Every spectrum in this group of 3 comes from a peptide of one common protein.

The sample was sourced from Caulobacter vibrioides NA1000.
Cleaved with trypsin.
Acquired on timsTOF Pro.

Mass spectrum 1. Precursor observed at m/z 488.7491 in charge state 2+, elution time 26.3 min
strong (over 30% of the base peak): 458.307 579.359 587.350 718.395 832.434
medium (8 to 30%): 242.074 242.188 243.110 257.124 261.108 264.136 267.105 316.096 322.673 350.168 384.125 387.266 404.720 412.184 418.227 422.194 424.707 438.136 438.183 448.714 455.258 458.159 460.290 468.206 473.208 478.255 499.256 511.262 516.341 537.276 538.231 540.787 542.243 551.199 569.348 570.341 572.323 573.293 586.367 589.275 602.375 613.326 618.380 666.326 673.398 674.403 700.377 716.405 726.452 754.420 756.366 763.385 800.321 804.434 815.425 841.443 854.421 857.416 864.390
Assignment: GSNMEALVR
Certainty: firm
Not ruled out: -
Annotation:
ion	m/z
b3-NH3	242.074
y3	387.266
y4	458.307
y5-H2O	569.348
y5	587.350
y6-H2O	700.377
y6	718.395
y7	832.434

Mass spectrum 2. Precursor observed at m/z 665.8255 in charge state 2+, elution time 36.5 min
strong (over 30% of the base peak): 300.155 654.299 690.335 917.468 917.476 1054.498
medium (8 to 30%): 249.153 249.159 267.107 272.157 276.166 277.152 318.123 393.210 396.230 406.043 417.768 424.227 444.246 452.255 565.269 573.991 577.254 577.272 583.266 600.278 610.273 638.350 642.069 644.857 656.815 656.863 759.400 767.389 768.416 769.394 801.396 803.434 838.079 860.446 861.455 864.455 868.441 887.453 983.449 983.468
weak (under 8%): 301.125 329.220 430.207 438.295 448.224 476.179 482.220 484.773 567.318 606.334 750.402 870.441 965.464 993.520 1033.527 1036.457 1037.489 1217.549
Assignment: LYADTLATFC[+57.0215]R
Certainty: firm
Not ruled out: -
Annotation:
ion	m/z
a2	249.159
b2	277.152
y2-NH3	318.123
y3	482.220
y4	583.266
y10-H2O++	600.278
y5	654.299
precursor-H2O++	656.815
y6	767.389
y7	868.441
y8-H2O	965.464
y8	983.468
y9-NH3	1037.489
y9	1054.498
y10	1217.549
Apparently also in the isolation window: LGEIGGLIEGDTR, 2+, precursor 665.36. Ions: y2 276.166, b3 300.155, y5 577.254, y8 860.446, y9 917.468

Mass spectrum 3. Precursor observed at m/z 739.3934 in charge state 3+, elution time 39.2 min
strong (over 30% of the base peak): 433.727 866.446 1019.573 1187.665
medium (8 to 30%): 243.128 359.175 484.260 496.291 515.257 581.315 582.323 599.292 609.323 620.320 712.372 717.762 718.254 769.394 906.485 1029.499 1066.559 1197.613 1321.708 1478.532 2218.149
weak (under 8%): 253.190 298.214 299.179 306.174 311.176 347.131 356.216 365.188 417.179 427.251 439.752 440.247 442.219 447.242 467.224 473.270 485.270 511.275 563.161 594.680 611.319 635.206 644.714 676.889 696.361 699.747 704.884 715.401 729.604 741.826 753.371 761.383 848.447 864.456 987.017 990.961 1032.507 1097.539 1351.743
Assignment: MLNIHPSLLPAYPGLDTHAR
Certainty: firm
Not ruled out: -
Annotation:
ion	m/z
b3	359.175
y8++	433.727
int(LDTH)	467.224
y4	484.260
y9++	515.257
y5	599.292
b5	609.323
y6	712.372
b13-H2O++	715.401
y7	769.394
y8-H2O	848.447
y16-NH3++	864.456
y8	866.446
b8	906.485
b9	1019.573
y9	1029.499
b11	1187.665
y11	1197.613

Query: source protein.
Phosphoribosylglycinamide formyltransferase (purN, A0A0H3C8S7).

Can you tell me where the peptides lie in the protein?
GSNMEALVR (15-23), MLNIHPSLLPAYPGLDTHAR (109-128), LYADTLATFCR (181-191).

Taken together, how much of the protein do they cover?
A total of 40 of 193 residues (21%).